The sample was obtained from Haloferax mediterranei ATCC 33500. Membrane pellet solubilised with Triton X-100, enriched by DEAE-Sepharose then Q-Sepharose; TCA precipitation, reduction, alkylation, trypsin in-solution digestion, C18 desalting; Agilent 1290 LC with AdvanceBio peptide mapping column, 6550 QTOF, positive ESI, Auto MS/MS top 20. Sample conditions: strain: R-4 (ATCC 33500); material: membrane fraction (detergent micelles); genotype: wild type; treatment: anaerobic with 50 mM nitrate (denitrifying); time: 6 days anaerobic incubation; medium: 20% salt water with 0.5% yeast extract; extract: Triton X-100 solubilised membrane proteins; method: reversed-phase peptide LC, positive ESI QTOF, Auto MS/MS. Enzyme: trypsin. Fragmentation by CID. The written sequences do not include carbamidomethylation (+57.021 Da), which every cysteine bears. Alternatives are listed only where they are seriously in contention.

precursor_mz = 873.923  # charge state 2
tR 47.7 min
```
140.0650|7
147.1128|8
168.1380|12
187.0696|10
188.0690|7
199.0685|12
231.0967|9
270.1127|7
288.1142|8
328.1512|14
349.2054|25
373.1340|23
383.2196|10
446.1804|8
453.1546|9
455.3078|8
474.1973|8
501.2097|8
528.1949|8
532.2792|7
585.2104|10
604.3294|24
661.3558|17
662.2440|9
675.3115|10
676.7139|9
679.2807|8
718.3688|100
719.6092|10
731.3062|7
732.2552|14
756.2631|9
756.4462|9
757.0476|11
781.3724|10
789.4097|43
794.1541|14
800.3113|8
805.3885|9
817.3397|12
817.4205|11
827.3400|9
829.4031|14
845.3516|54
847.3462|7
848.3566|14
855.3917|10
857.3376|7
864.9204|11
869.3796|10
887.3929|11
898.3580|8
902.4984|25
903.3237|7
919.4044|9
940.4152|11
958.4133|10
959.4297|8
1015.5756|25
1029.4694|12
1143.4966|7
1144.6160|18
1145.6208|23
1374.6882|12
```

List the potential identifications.
ADGETEELLAGGPGTTTK (near certain, 99%)

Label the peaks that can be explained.
147.1128 y1
187.0696 b2
231.0967 internal ET
349.2054 y3
373.1340 b4
585.2104 b6-H2O
604.3294 y6
661.3558 y7
718.3688 y8
732.2552 b7
789.4097 y9
827.3400 b8-H2O
829.4031 y17-H2O^2
845.3516 b8
864.9204 prec-H2O^2
902.4984 y10
940.4152 b9-H2O
1015.5756 y11
1029.4694 b10
1143.4966 b12
1144.6160 y12
1145.6208 y12 M+1
1374.6882 y14

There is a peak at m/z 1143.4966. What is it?
m/z 1143.4966 is b12: the first 12 residues (ADGETEELLAGG), charge 1+.

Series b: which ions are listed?
b2, b4, b7, b8, b10 and b12.

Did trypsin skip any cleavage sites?
Missed sites: 0.